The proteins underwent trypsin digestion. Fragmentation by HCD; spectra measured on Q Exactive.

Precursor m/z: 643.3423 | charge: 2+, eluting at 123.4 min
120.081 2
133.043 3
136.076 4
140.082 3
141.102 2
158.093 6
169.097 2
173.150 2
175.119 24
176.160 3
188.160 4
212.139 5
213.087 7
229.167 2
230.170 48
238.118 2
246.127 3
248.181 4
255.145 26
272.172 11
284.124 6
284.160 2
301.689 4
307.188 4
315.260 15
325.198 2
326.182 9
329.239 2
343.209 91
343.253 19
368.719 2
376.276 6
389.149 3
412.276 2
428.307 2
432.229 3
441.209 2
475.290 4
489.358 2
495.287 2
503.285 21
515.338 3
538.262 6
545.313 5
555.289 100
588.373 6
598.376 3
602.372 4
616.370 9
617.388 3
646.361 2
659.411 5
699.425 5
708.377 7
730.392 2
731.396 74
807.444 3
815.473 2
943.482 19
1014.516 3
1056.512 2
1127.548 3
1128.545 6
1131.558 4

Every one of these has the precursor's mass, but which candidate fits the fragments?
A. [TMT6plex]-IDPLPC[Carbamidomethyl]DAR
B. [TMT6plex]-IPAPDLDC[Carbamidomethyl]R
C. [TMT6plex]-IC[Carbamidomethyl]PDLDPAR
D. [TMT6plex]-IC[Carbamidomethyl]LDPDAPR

It's D: [TMT6plex]-IC[Carbamidomethyl]LDPDAPR. Looking at matched b and y ions, we get 2 for A, 2 for B, 5 for C and 10 for D.

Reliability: high, 99%
Fragment ions: {"555.289": "y5", "343.209": "y3", "731.396": "b4", "230.170": "cleaved tag", "255.145": "y2-NH3", "175.119": "y1", "503.285": "b2", "343.253": "b1", "943.482": "b6", "315.260": "a1", "272.172": "y2", "616.370": "b3", "326.182": "y3-NH3", "213.087": "internal DP", "538.262": "y5-NH3", "158.093": "y1-NH3", "284.124": "internal PDA", "588.373": "a3", "475.290": "a2", "133.043": "imm(C(cam))", "1014.516": "b7", "389.149": "internal C[Carbamidomethyl]LD", "325.198": "y3-H2O", "169.097": "internal AP", "441.209": "y4-NH3", "141.102": "internal AP-CO"}